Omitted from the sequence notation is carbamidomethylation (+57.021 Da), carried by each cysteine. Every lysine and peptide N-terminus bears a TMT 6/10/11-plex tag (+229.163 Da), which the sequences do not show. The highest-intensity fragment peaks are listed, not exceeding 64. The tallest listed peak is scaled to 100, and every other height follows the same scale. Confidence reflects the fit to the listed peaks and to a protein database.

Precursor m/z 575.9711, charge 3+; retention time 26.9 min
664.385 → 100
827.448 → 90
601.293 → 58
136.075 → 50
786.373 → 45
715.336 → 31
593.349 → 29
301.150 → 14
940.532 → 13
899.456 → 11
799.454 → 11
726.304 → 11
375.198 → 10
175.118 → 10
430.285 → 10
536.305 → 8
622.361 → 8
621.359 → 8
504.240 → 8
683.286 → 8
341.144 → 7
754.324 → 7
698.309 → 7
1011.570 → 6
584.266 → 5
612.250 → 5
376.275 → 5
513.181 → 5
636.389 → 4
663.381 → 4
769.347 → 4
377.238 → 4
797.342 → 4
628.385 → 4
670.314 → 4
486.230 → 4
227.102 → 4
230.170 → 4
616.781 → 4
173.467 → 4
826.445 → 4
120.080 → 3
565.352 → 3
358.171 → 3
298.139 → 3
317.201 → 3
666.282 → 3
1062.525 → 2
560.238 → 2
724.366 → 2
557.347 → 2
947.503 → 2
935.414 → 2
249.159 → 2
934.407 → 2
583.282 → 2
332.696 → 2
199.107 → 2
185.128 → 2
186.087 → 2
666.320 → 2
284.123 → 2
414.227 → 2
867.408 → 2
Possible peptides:
  SLYAYLANPEAER (0.99)
Modified residues: only the fixed ones; Precursor mass error: -1.3 ppm; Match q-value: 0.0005; Source protein: Neutral ceramidase (CTHT_0041230, G0SA72); Order not shown by the fragments: A11-E12
Fragment ions:
* 136.075 = imm. Y
* 175.118 = y1+
* 185.128 = internal LA
* 186.087 = internal AN
* 199.107 = internal PE-CO
* 227.102 = internal PE
* 230.170 = intact tag
* 298.139 = internal PEA
* 301.150 = y5++
* 317.201 = b1+
* 341.144 = internal NPE
* 358.171 = y6++
* 375.198 = y3+
* 430.285 = b2+
* 486.230 = y4-H2O+
* 504.240 = y4+
* 565.352 = a3+
* 583.282 = y5-H2O+
* 584.266 = y5-NH3+
* 593.349 = b3+
* 601.293 = y5+
* 636.389 = a4+
* 664.385 = b4+
* 698.309 = y6-NH3+
* 715.336 = y6+
* 769.347 = y7-NH3+
* 786.373 = y7+
* 799.454 = a5+
* 827.448 = b5+
* 899.456 = y8+
* 940.532 = b6+
* 1011.570 = b7+
* 1062.525 = y9+

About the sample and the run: The sample was sourced from Thermochaetoides thermophila. Protease used: trypsin. MS instrument: Q Exactive Plus | fragmentation: HCD.